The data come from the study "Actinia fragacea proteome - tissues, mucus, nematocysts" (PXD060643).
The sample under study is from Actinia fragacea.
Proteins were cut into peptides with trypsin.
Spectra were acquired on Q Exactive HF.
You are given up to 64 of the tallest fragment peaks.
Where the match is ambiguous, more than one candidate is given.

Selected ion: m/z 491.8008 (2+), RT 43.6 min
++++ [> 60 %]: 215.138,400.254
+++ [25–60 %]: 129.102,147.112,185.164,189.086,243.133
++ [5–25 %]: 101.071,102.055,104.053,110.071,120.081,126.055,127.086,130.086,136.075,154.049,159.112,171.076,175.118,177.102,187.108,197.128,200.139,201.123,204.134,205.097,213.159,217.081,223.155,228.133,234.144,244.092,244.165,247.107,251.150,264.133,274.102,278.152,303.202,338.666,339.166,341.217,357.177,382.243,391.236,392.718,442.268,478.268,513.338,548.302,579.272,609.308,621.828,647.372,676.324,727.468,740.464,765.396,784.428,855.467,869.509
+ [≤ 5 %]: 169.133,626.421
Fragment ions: 102.055 E immonium, 129.102 y1-H2O, 130.086 y1-NH3, 147.112 y1, 215.138 a2, 243.133 b2, 244.165 y2, 339.166 b3-H2O, 357.177 b3, 513.338 y5, 626.421 y6, 740.464 y7, 869.509 y8
Assignment: IENIGVLPK
Estimated probability: 99%
Modified residues: none
Backbone bonds with an ion: 6 of 8
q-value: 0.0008
Precursor neutral mass: 981.587 Da
Residues the ladder does not order: G5-L7